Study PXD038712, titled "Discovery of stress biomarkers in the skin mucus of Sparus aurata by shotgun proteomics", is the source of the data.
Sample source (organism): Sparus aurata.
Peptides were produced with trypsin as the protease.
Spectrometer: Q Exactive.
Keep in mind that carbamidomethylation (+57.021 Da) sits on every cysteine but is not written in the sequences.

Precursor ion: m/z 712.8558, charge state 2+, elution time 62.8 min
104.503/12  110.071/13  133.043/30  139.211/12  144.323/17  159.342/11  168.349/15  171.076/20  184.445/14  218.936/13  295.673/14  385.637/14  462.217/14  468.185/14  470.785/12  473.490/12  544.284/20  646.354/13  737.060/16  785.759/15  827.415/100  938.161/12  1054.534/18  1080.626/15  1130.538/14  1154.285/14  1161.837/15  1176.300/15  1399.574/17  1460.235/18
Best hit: NQGANIPWPASNR
Reliability: highly likely
Other candidates: nothing close
Monoisotopic mass: 1423.6957 Da
Mass error: +1.0 ppm
Bond coverage: 3 of 12
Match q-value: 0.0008
Taxon: Sparus aurata
Order not shown by the fragments: N1-A4, N5-I6, P7-W8, P9-R13
Fragment ions:
468.185	b5-NH3
544.284	y5
827.415	y7
1054.534	y9